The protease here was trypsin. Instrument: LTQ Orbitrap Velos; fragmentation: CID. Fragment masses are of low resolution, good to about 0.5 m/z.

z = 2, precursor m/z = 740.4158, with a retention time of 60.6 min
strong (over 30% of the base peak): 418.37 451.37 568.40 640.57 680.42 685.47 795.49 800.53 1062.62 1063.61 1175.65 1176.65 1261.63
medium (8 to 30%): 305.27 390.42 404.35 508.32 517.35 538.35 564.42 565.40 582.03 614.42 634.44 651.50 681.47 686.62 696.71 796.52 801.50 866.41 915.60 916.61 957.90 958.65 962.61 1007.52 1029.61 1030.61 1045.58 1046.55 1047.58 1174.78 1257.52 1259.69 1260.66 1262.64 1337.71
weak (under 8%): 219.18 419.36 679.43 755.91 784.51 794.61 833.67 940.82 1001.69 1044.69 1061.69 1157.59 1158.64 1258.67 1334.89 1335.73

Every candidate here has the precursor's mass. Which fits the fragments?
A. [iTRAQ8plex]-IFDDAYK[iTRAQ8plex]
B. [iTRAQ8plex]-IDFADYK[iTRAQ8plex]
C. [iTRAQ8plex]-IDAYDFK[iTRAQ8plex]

A; [iTRAQ8plex]-IFDDAYK[iTRAQ8plex]. For the b and y ions, the match counts are 12 for A, 8 for B and 4 for C.

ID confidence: 99%
Annotated peaks: [(390.42, "a1"), (418.37, "b1"), (419.36, "b1 iso1"), (451.37, "y1"), (565.40, "b2"), (614.42, "y2"), (680.42, "b3"), (681.47, "b3 iso1"), (685.47, "y3"), (686.62, "y3 iso1"), (795.49, "b4"), (796.52, "b4 iso1"), (800.53, "y4"), (801.50, "y4 iso1"), (866.41, "b5"), (915.60, "y5"), (916.61, "y5 iso1"), (1001.69, "a6"), (1029.61, "b6"), (1030.61, "b6 iso1"), (1044.69, "y6-H2O"), (1045.58, "y6-NH3"), (1062.62, "y6"), (1063.61, "y6 iso1")]